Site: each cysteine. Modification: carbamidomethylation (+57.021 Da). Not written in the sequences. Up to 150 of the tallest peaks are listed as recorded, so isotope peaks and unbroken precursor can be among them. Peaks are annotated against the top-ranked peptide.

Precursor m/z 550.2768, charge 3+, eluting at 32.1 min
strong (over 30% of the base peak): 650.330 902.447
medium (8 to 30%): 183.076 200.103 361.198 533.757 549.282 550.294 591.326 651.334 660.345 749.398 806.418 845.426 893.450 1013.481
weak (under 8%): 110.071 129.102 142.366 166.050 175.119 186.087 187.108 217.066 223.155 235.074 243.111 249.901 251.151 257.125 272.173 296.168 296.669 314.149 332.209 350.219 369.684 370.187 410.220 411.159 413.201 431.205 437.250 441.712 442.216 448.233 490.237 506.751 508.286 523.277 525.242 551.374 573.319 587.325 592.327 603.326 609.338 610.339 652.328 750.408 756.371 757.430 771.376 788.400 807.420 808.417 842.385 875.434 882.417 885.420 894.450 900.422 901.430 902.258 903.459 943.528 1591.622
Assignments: 110.071 [Imm-H], 175.119 [y1], 223.155 [a2], 251.151 [b2], 296.168 [b6-H2O²⁺], 296.669 [b6-H2O²⁺ 13C], 332.209 [b3-H2O], 350.219 [b3], 369.684 [b7-H2O²⁺], 370.187 [b7-H2O²⁺ 13C], 413.201 [b8-H2O²⁺], 431.205 [y3-NH3], 437.250 [b4], 441.712 [b9-H2O²⁺], 442.216 [b9-H2O²⁺ 13C], 448.233 [y3], 508.286 [b5], 591.326 [b6-H2O], 592.327 [b6-H2O 13C], 609.338 [b6], 610.339 [b6 13C], 650.330 [y5], 651.334 [y5 13C], 749.398 [y6], 756.371 [b7], 806.418 [y7], 807.420 [y7 13C], 808.417 [y7 13C2], 875.434 [y8-H2O], 882.417 [b9-H2O], 893.450 [y8], 894.450 [y8 13C], 900.422 [b9], 901.430 [b9 13C]
Top candidate: HLVSATM(ox)SGVTTCLR - 99%
Formula: C67H117N21O23S2
Mass error: +0.8 ppm
Bond coverage: 11 of 14
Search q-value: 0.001
Observed mass: 1647.809 Da
Specificity: one end was not made by the enzyme
Order not shown by the fragments: H1-L2, C13-L14

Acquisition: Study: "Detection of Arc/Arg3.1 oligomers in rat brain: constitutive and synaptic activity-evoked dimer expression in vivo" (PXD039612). The origin of the sample is Rattus norvegicus. DSG-crosslinked tissue lysates immunoprecipitated (anti-Arc antibody or nanobody), SDS-PAGE, Coomassie-stained bands excised, in-gel trypsin digest; nanoLC C18 with Exploris 480, FAIMS (CV -45/-65 V), DDA. Protein cleavage by trypsin. Mass spectrometer Orbitrap Exploris 480, fragmentation HCD.